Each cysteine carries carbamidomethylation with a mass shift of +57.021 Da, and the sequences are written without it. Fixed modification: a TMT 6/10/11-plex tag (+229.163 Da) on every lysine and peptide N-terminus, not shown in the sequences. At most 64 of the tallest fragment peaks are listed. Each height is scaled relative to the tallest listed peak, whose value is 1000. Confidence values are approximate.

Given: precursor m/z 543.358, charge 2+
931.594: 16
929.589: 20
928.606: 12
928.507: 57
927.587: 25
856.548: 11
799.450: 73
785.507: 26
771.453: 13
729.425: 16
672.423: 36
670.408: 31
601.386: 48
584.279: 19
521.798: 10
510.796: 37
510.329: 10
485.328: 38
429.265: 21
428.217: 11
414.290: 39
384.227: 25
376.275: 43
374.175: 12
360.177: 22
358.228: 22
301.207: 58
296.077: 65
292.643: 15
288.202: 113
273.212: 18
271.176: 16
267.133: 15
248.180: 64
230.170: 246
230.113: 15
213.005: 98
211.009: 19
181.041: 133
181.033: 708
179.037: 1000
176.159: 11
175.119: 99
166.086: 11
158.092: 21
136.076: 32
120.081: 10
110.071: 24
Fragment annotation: 230.17: intact tag | 273.21: a1+ | 301.21: b1+ | 376.28: y1+ | 414.29: b2+ | 485.33: b3+ | 601.39: y4+ | 672.42: y5+ | 785.51: y6+
Top hit: ALAGPAK
Reliability: 90%
Other possibilities: none in contention
Elemental formula: C44[13C]8H90N10[15N]2O12 | Calculated monoisotopic mass: 1084.7010 Da | Share of listed intensity explained: 16% | Observed mass: 1084.701 Da | Order not shown by the fragments: G4-A6

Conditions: The sample under study is from Oceanidesulfovibrio marinus. Peptides were generated by digestion with trypsin. Instrument: Q Exactive Plus, HCD.